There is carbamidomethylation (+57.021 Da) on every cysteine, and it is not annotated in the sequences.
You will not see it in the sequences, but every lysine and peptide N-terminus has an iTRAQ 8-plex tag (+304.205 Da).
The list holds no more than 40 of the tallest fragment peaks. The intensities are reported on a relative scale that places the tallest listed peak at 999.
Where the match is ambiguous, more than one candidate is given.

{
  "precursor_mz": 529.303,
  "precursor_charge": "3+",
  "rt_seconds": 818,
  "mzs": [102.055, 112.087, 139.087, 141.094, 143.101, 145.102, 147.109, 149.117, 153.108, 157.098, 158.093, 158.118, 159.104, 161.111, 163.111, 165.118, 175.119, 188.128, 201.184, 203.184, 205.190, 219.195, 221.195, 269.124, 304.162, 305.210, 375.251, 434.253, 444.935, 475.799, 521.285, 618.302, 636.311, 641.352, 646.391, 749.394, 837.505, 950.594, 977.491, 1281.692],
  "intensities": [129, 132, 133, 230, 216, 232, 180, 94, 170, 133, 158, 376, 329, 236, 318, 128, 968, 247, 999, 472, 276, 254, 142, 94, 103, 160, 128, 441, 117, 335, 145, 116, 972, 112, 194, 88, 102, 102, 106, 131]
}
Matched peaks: y1 175.119; y2 304.162; y4 837.505; y5 950.594; y5++ 475.799; b1 434.253; b2 521.285; b3 636.311; b4 749.394; y1-NH3 158.093; b3-H2O 618.302; imm(E) 102.055; imm(R-NH3) 112.087; whole tag 305.210
Top hit: ESDITKER
Confidence: 99%
Mods: only the fixed ones
Monoisotopic mass: 1584.8933 Da
Explained intensity: 40%
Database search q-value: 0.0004
From protein: T-complex protein 1 subunit alpha (Tcp1, P28480)
Protein positions: 267-274
Precursor neutral mass: 1584.887 Da
Order not shown by the fragments: T5-K6

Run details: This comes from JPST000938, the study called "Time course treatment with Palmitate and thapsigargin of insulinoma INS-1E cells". Organism: Rattus rattus. Sample details: material: INS-1E insulinoma cells; strain: INS-1E. The proteins were cleaved with trypsin. MS/MS on LTQ Orbitrap Velos, fragmentation by HCD.